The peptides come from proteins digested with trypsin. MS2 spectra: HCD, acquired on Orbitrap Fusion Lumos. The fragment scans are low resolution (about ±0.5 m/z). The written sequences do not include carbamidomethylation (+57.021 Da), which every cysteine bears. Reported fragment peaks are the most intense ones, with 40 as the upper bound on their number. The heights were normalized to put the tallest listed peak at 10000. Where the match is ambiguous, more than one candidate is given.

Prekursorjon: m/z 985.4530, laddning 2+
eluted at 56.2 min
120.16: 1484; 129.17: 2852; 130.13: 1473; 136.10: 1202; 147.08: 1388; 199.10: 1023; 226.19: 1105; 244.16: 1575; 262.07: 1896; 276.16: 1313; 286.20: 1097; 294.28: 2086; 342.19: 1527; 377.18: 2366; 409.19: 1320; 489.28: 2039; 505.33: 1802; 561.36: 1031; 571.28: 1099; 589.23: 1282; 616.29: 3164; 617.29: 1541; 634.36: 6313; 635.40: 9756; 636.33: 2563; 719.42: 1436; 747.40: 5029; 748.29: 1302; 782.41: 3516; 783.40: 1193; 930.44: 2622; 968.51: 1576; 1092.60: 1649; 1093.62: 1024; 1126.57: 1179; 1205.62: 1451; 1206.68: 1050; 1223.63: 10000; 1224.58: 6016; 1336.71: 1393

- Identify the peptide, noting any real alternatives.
  TCDKEIPGTWFPEDFK, high

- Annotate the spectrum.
  120.16 (imm(F)), 129.17 (y1-H2O), 147.08 (y1), 244.16 (b2-H2O), 262.07 (b2), 276.16 (y2-H2O), 294.28 (y2), 377.18 (b3), 409.19 (y3), 505.33 (b4), 616.29 (b5-H2O), 634.36 (b5), 635.40 (y5), 636.33 (y5 13C), 719.42 (a6), 747.40 (b6), 748.29 (b6 13C), 782.41 (y6), 783.40 (y6 13C), 968.51 (y7), 1126.57 (y9), 1205.62 (y10-H2O), 1206.68 (y10-H2O 13C), 1223.63 (y10), 1224.58 (y10 13C), 1336.71 (y11)

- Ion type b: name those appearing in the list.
  b2, b3, b4, b5 and b6.